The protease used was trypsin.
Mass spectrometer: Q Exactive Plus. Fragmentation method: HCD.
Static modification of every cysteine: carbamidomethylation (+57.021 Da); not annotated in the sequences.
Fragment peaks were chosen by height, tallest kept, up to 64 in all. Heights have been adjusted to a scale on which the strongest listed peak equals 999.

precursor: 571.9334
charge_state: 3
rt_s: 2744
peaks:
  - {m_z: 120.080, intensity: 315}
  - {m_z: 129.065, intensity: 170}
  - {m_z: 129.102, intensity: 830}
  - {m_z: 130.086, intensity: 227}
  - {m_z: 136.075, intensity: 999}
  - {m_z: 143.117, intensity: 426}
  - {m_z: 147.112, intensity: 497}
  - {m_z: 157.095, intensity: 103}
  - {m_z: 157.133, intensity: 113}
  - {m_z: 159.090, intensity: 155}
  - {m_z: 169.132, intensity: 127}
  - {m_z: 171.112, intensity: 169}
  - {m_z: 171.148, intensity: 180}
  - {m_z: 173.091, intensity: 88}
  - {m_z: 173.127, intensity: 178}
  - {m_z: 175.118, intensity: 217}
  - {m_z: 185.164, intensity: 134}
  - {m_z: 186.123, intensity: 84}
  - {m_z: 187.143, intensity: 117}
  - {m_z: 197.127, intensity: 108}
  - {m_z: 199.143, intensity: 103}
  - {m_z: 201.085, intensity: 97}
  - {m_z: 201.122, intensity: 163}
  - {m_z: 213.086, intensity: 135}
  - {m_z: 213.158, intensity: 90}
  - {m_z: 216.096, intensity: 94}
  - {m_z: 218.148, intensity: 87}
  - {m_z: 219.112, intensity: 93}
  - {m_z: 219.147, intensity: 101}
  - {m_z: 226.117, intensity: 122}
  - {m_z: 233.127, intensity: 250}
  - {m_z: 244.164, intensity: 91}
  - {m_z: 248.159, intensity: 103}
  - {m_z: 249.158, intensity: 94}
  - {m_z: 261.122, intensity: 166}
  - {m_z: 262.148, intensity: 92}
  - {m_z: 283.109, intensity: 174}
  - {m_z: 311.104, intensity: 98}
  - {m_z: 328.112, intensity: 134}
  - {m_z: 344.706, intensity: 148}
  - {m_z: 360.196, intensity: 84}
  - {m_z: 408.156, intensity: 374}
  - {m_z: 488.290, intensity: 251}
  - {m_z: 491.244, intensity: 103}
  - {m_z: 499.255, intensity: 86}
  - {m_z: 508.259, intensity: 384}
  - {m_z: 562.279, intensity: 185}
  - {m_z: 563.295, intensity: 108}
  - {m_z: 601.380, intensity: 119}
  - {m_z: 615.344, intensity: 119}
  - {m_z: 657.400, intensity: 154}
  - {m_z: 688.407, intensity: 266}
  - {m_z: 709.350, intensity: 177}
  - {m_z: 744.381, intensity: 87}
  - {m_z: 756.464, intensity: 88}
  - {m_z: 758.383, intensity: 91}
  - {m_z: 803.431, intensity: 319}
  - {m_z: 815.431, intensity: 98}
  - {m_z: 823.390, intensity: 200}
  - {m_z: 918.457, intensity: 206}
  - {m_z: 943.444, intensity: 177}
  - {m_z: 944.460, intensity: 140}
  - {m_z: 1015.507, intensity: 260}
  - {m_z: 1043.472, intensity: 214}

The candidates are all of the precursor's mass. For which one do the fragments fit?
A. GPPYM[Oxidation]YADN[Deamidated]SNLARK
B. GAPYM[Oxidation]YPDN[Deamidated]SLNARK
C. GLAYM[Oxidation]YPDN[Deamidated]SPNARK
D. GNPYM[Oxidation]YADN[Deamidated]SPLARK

Option B, GAPYM[Oxidation]YPDN[Deamidated]SLNARK.

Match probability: 0.95
What each peak is:
b2: 129.065
y1-H2O: 129.102
y1-NH3: 130.086
Imm-Y: 136.075
y1: 147.112
b3: 226.117
internal PDN[Deamidated]: 328.112
y6++: 344.706
internal PYM[Oxidation]: 408.156
y4: 488.290
y9-H2O++: 499.255
y9++: 508.259
y5: 601.380
y6: 688.407
y7: 803.431
y8: 918.457
y9: 1015.507